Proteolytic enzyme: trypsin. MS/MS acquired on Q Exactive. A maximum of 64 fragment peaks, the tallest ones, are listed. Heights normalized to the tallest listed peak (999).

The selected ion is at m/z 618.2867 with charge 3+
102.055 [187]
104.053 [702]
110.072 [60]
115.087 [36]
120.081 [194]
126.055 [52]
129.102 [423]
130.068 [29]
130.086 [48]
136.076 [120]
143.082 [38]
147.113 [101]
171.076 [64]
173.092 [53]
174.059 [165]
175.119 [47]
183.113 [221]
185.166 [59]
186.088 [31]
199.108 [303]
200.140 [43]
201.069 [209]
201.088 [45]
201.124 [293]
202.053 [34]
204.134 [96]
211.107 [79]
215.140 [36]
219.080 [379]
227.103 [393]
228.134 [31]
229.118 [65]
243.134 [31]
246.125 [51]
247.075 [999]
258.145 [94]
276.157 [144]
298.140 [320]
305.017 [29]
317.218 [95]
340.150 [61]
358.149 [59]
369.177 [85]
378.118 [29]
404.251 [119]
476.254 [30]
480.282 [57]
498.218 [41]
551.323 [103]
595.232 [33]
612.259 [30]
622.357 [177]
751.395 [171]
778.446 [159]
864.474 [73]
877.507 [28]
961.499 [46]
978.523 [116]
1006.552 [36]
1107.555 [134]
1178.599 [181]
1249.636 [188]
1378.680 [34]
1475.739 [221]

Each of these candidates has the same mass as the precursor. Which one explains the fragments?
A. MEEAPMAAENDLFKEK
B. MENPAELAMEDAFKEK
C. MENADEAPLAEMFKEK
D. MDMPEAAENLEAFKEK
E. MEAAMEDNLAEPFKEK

The peptide is MDMPEAAENLEAFKEK (D). Matching the b and y ions to the spectrum gives 4 for A, 5 for B, 4 for C, 15 for D and 4 for E.

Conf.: very high, 99%
Assigned peaks:
- 102.055: E immonium
- 104.053: M immonium
- 115.087: int. AA-CO
- 120.081: F immonium
- 129.102: y1-H2O
- 130.068: y2-NH3++
- 130.086: y1-NH3
- 143.082: int. AA
- 147.113: y1
- 173.092: int. EA-CO
- 199.108: int. PE-CO
- 200.140: int. NL-CO
- 201.088: int. EA
- 215.140: int. LE-CO
- 219.080: a2
- 227.103: int. PE
- 228.134: int. NL
- 243.134: int. LE
- 247.075: b2
- 258.145: y2-H2O
- 276.157: y2
- 298.140: int. PEA
- 369.177: int. PEAA
- 378.118: b3
- 404.251: y3
- 476.254: int. EAFK
- 498.218: int. PEAAE
- 551.323: y4
- 612.259: int. PEAAEN
- 622.357: y5
- 751.395: y6
- 864.474: y7
- 961.499: y8-NH3
- 978.523: y8
- 1107.555: y9
- 1178.599: y10
- 1249.636: y11
- 1378.680: y12
- 1475.739: y13